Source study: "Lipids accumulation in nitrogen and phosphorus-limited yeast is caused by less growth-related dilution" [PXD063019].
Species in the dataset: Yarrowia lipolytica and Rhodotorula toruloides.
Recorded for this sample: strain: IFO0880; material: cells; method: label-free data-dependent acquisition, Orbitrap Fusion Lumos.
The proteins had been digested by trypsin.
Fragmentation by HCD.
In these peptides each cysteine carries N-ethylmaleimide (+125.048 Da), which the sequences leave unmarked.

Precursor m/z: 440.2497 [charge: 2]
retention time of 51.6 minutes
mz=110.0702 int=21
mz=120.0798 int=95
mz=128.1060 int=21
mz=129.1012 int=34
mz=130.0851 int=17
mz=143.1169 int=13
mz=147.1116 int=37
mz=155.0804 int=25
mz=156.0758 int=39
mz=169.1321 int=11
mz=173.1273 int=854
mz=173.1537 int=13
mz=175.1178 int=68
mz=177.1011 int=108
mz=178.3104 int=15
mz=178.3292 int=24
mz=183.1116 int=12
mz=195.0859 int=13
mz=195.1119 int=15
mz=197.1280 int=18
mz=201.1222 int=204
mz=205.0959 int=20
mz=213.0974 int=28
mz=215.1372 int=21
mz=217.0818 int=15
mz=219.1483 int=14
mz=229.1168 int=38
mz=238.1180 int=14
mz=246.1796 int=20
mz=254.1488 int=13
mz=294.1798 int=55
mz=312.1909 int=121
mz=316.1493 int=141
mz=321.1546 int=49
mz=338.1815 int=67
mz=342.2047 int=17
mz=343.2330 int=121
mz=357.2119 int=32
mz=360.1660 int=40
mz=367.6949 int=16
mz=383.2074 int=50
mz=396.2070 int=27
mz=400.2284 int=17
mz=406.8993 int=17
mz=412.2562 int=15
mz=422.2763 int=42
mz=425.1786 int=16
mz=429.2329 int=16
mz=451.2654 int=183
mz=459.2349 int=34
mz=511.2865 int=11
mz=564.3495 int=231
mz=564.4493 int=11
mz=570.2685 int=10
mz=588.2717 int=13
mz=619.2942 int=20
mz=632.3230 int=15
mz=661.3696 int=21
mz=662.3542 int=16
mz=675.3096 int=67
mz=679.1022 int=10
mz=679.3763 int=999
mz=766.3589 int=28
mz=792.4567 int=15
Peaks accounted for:
m/z 175.1178: y1
m/z 338.1815: y2
m/z 451.2654: y3
m/z 564.3495: y4
m/z 679.3763: y5
m/z 792.4567: y6
m/z 201.1222: b2
m/z 316.1493: b3
m/z 429.2329: b4
m/z 321.1546: y2-17
m/z 661.3696: y5-18
m/z 662.3542: y5-17
m/z 183.1116: b2-18
m/z 173.1273: a2
m/z 229.1168: LD internal
Rank 1: SLDIIYR (high, 99%)
Chemical formula: C40H66N10O12 | Monoisotopic mass: 878.4862 Da | Precursor mass error: -1.5 ppm | Explained intensity: 66% | Bond coverage: 6 of 6